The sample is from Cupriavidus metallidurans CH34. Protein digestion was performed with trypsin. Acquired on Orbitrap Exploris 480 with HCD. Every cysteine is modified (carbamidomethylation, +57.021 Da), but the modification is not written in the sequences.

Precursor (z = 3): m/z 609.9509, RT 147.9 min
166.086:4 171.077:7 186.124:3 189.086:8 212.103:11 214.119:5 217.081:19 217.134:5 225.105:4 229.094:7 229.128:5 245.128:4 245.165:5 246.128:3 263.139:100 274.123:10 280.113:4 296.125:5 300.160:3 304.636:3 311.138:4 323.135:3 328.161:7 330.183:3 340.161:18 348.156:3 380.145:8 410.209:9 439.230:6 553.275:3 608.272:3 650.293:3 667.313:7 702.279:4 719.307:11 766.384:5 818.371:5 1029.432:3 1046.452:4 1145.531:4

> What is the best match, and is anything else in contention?
TDYPNQVNNVLCFPF 99%

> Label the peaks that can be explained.
263.139 → y2
217.081 → b2
340.161 → int PNQ
212.103 → int PN
719.307 → b6
274.123 → int LC
410.209 → y3
380.145 → b3
189.086 → a2
229.094 → int NN
328.161 → int VNN
667.313 → int PNQVNN
439.230 → int PNQV
214.119 → int VN
818.371 → b7
166.086 → y1
245.128 → y2-18
1145.531 → b10
702.279 → b6-17
1046.452 → b9
186.124 → int VN-28
1029.432 → b9-17
553.275 → int PNQVN
246.128 → int LC-28

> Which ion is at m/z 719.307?
The identity of the m/z 719.307 peak is b6: the first 6 residues (TDYPNQ), charge 1+.

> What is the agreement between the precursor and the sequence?
Compared with the calculated m/z (609.9505), the error amounts to +0.6 ppm.

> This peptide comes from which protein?
Fused malic enzyme oxidoreductase phosphotransacetylase (maeB1, Q1LIV8), residues 414 to 428.